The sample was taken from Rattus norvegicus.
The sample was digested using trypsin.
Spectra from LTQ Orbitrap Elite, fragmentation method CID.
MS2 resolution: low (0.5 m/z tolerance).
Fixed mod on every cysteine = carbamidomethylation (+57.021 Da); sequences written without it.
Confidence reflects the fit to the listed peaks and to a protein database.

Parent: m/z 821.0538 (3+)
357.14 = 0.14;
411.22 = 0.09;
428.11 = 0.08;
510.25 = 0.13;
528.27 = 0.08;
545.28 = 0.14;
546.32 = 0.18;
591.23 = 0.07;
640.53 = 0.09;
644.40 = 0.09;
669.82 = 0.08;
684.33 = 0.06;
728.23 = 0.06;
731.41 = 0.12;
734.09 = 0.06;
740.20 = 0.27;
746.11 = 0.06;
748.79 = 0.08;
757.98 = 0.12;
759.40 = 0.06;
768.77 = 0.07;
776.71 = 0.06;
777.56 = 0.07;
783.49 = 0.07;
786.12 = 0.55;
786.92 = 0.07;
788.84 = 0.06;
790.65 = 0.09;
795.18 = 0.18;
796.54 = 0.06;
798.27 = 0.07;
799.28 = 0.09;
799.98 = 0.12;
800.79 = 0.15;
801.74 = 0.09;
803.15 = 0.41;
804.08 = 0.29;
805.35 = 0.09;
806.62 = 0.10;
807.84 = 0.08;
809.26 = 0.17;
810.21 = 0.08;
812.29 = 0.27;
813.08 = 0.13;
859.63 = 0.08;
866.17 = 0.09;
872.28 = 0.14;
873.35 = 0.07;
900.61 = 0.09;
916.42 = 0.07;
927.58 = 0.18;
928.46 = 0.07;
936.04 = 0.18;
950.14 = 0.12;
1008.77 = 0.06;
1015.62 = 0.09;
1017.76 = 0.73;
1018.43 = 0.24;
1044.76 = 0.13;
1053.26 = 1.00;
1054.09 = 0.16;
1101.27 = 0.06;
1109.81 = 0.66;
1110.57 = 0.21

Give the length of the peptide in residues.
20 residues long.

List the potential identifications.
{"NELAYQM[Oxidation]EQDHNLQSVLQER": "very high, 99%"}

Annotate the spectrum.
y4 545.28, y5 644.40, y6 731.41, y7 859.63, y11²⁺ 669.82, y13²⁺ 798.27, y14²⁺ 872.28, y15²⁺ 936.04, y16²⁺ 1017.76, y17²⁺ 1053.26, y18²⁺ 1109.81, y18³⁺ 740.20, b3 357.14, b4 428.11, b5 591.23, b17²⁺ 1015.62, y4-NH3 528.27, b4-NH3 411.22, b15-H2O²⁺ 900.61, b16-H2O²⁺ 950.14, b14²⁺ or b7 866.17

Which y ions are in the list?
y4, y5, y6, y7, y11, y13, y14, y15, y16, y17 and y18.

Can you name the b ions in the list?
b3, b4, b5 and b17.